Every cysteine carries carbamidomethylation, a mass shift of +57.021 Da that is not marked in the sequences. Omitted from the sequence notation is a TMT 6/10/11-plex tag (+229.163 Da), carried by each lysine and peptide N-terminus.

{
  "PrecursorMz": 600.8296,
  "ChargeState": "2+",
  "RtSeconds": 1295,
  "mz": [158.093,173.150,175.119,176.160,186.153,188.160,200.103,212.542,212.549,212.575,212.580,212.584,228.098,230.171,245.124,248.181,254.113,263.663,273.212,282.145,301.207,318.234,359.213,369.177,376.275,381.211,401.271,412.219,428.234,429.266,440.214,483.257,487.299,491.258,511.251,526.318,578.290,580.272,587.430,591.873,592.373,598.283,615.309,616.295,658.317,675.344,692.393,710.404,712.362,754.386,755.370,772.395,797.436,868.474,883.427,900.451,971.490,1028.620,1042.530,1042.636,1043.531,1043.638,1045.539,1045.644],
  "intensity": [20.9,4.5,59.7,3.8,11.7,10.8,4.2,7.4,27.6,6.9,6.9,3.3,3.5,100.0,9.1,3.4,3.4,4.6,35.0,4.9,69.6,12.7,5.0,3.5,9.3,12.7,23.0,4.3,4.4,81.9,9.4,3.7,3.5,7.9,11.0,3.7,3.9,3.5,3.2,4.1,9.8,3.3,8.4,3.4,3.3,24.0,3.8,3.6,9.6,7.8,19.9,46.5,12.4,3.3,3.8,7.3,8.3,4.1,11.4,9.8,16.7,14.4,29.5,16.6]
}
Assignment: AQPPSSAASR, 99%
Modifications: only the fixed ones
Formula: C47[13C]4H86N15[15N]O17
Mass error: -1.2 ppm
Explained intensity: 65%
Order taken from the database: A8-S9
Labelled peaks:
mz,ion
175.119,y1
491.258,y5
578.290,y6
675.344,y7
772.395,y8
900.451,y9
301.207,b1
429.266,b2
526.318,b3
710.404,b5
797.436,b6
868.474,b7
158.093,y1-NH3
245.124,y2-NH3
658.317,y7-NH3
754.386,y8-H2O
755.370,y8-NH3
883.427,y9-NH3
692.393,b5-H2O
273.212,a1
401.271,a2
282.145,internal-PPS
369.177,internal-PPSS
440.214,internal-PPSSA
511.251,internal-PPSSAA
230.171,cleaved tag

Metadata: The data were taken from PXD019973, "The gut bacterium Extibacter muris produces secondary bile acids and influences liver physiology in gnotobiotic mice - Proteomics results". Taxon: Mus musculus. The sample: material: liver. Proteolysis was carried out with trypsin. Spectra were acquired on Q Exactive HF.